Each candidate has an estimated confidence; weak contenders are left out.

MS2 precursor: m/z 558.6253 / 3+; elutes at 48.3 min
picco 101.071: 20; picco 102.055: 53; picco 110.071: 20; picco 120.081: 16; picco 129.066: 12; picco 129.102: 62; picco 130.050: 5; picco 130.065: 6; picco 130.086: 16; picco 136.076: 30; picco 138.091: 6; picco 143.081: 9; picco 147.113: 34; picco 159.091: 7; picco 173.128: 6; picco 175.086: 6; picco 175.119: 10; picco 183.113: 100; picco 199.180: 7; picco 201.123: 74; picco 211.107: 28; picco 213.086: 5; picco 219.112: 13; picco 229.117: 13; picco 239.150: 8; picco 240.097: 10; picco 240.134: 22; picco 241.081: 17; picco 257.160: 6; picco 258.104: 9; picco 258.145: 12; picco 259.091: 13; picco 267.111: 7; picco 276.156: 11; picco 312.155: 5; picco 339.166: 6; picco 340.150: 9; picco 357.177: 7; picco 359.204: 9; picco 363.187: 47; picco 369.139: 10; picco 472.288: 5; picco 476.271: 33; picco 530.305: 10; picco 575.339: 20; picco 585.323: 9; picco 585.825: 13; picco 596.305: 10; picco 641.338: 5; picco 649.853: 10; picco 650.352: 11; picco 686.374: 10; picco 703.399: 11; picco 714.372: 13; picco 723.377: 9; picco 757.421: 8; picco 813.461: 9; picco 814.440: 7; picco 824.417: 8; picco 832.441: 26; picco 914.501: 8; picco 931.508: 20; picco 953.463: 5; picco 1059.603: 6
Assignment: EVEEQKVEQVLSEK
How sure: 0.99
Formula: C71H120N18O28
Bonds covered: 10 of 13
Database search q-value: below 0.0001
Order not shown by the fragments: E1-V2, E3-Q5
Peak labels:
147.113 y1
276.156 y2
363.187 y3
476.271 y4
575.339 y5
703.399 y6
832.441 y7
931.508 y8
1059.603 y9
530.305 y9++
723.377 y12++
229.117 b2
129.102 y1-H2O
130.086 y1-NH3
258.145 y2-H2O
686.374 y6-NH3
585.323 y10-H2O++
585.825 y10-NH3++
649.853 y11-H2O++
714.372 y12-H2O++
211.107 b2-H2O
340.150 b3-H2O
824.417 b7-H2O
953.463 b8-H2O
102.055 a1
201.123 a2
241.081 internal EE-H2O
257.160 internal QK
259.091 internal EE
339.166 internal VEQ-H2O
357.177 internal VEQ
101.071 imm Q
650.352 y11-H2O++ 13C

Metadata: Taxon: Drosophila melanogaster. The digestion used trypsin. Setup: Q Exactive, HCD.